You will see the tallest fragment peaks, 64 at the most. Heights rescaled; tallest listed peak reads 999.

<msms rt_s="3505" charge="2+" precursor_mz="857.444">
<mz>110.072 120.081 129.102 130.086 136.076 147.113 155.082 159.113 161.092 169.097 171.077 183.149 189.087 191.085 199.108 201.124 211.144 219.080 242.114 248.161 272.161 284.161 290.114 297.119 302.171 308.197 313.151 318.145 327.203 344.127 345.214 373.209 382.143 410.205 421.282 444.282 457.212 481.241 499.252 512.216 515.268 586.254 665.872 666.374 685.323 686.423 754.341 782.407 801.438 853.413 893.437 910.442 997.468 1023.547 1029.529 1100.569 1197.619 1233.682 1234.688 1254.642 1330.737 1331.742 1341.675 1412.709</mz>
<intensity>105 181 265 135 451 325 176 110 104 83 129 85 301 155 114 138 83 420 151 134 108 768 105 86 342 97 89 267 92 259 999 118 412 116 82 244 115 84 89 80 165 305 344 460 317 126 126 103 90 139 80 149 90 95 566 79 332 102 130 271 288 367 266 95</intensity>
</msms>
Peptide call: TSLASGPAPMDLEVPTK (firm)
Monoisotopic mass: 1712.8655 Da
Cleavages seen: 13 of 16
Peptide ends: one end was not made by the enzyme
Peak labels: 345.21 y3, 284.16 b3-18, 1029.53 y9, 302.17 b3, 1197.62 y11, 147.11 y1, 685.32 PMDLEV internal, 586.25 PMDLE internal, 189.09 b2, 1254.64 y12, 1341.68 y13, 129.10 y1-18, 344.13 PMD internal, 444.28 y4, 155.08 GP internal, 515.27 y9(2+), 242.11 SGP internal, 201.12 SL internal, 130.09 y1-17, 248.16 y2, 171.08 b2-18, 373.21 b4, 457.21 PMDL internal, 199.11 PT internal, 272.16 SLA internal, 161.09 a2, 782.41 b9, 1412.71 y14, 327.20 y3-18, 801.44 y7, 499.25 b6-18, 313.15 ASGP internal, 169.10 PA internal, 512.22 PAPMD internal, 1100.57 y10

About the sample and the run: The sample derives from Drosophila melanogaster. Protease for the digest: trypsin. Acquired on Q Exactive with HCD.